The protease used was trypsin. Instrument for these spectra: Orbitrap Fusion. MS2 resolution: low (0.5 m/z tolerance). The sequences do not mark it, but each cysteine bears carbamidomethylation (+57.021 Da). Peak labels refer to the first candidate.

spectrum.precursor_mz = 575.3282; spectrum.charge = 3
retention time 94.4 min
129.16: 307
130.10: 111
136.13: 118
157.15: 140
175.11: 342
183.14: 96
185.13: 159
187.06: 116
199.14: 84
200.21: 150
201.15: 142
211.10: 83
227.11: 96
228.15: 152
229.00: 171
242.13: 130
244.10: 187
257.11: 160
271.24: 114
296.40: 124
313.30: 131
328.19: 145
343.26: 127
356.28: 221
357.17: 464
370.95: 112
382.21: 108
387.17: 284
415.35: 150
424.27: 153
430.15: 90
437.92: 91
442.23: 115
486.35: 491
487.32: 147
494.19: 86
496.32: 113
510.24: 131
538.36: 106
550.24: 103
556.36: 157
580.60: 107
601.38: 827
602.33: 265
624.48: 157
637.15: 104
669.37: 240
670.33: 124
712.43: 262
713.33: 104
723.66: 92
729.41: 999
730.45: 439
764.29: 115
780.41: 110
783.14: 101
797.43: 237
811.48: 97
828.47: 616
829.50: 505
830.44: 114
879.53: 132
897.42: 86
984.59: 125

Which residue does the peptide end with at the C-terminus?
Arginine, R.

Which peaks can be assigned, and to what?
175.11 y(1) | 387.17 y(3) | 486.35 y(4) | 601.38 y(5) | 729.41 y(6) | 828.47 y(7) | 984.59 y(9) | 357.17 b(3) | 669.37 b(7) | 370.95 b(8)²⁺ | 797.43 b(9) | 157.15 y(1)-H2O | 257.11 y(2)-NH3 | 811.48 y(7)-NH3 | 211.10 b(2)-H2O | 442.23 a(4) | 487.32 y(4) M+1 | 602.33 y(5) M+1 | 670.33 b(7) M+1 | 730.45 y(6) M+1

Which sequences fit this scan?
  LDQIAGAAGVVQDVLVR	99%